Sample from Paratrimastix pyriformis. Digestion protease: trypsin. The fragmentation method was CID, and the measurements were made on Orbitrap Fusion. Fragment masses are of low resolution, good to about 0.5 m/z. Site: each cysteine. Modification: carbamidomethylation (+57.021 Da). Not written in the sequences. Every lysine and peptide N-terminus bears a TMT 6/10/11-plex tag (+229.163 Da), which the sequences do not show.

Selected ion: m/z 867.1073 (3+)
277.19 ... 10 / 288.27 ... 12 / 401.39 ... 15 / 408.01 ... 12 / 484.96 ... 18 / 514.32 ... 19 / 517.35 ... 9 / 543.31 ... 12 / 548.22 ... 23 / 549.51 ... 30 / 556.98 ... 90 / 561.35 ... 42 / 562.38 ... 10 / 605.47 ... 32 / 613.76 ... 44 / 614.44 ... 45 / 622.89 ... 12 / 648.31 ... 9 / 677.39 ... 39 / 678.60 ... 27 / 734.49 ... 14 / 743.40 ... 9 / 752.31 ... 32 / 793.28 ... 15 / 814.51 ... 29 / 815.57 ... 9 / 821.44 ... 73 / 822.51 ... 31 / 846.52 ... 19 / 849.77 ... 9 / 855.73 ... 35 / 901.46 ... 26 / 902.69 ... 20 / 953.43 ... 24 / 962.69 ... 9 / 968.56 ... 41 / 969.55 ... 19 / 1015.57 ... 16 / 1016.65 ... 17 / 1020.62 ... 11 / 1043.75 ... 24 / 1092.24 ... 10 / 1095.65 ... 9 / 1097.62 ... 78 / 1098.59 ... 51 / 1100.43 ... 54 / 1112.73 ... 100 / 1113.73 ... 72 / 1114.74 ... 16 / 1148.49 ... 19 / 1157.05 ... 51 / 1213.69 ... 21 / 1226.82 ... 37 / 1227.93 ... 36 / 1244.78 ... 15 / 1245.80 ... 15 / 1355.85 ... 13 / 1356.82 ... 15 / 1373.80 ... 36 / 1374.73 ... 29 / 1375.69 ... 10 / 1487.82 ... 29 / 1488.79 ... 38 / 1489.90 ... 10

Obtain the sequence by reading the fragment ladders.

The 3+ precursor ion, m/z 867.1073, has neutral mass 2598.300 Da.

y-ion ladder, read starting at the C-terminus, from H2O plus a proton (19.018):
y2 288.27: +269.25 = a gap (could be L/I + R, in either order)
y3 401.39: +113.12 = L/I
y4 514.32: +112.93 = L/I
y5 677.39: +163.07 = Y
y6 814.51: +137.12 = H
y7 901.46: +86.95 = S
y8 1015.57: +114.11 = N
y9 1112.73: +97.16 = P
y10 1226.82: +114.09 = N
y11 1355.85: +129.03 = E
MH+ - last y ion: 1243.46 = an open gap

In the b series, reading runs from the N-terminus and begins at a proton (1.007):
b? 561.35: +560.34 = an open gap
b? 821.44: +260.09 = a gap (could be E + M, or F + L/I, or L/I + M(+15.99), or P + Y, in either order)
b? 968.56: +147.12 = F
b? 1097.62: +129.06 = E
b? 1244.78: +147.16 = F
b? 1373.80: +129.02 = E
b? 1487.82: +114.02 = N

These steps get as far as <gap 560.34><gap 260.09>FEFENPNSHYLL<gap 269.25>, leaving the gaps open. I and L are not distinguished.

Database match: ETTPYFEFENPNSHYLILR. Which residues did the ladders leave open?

The gap of 560.34 is (tmt)-ETT, calculated 560.301.
The gap of 260.09 is PY, calculated 260.116.
The gap of 269.25 is LR, calculated 269.185.
The whole peptide comes to 2598.296 Da, against 2598.300 measured.

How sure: almost certain, 99%
Labelled peaks: 288.27 = y2, 401.39 = y3, 408.01 = y6 2+, 484.96 = b6 2+, 514.32 = y4, 543.31 = b3-H2O, 556.98 = y9 2+, 561.35 = b3, 562.38 = b3 isotope, 613.76 = y10 2+, 648.31 = y15 3+, 677.39 = y5, 752.31 = y12 2+, 793.28 = b11 2+, 814.51 = y6, 815.57 = y6 isotope, 821.44 = b5, 822.51 = b5 isotope, 849.77 = b12 2+, 901.46 = y7, 968.56 = b6, 969.55 = b6 isotope, 1015.57 = y8, 1043.75 = b15 2+, 1095.65 = y9-NH3, 1097.62 = b7, 1098.59 = b7 isotope, 1100.43 = b16 2+, 1112.73 = y9, 1113.73 = y9 isotope, 1157.05 = b17 2+, 1226.82 = y10, 1244.78 = b8, 1355.85 = y11, 1373.80 = b9, 1374.73 = b9 isotope, 1487.82 = b10